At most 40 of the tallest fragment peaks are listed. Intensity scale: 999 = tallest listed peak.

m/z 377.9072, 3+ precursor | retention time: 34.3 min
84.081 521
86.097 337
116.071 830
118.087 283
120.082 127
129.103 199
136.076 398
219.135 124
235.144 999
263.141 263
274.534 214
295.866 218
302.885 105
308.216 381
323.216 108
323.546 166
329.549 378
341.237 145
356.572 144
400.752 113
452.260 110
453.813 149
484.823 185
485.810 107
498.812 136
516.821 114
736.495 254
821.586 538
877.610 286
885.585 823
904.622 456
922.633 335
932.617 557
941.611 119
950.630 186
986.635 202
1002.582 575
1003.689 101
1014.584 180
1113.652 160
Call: RLVRKM(+15.99)ITV - fairly high
Chemical formula: C49H94N16O12S
Calculated monoisotopic mass: 1130.6958 Da
Mass error: +3.5 ppm
Organism: Homo sapiens
Measured neutral mass: 1130.700 Da
Matched peaks:
ion	m/z
y1	118.087
y2	219.135
b6²⁺	400.752
b6-CH4SO	736.495
b8-CH4SO	950.630
b8-H2O²⁺	498.812
p-CH4SO³⁺	356.572
Imm-K-NH3	84.081
Imm-L/I	86.097

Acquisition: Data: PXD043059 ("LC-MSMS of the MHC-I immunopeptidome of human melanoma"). Source organism: Homo sapiens. The sample: extract: MHC class I immunoprecipitated peptides. Note that the peptides were measured with no protease digestion. Recorded on orbitrap.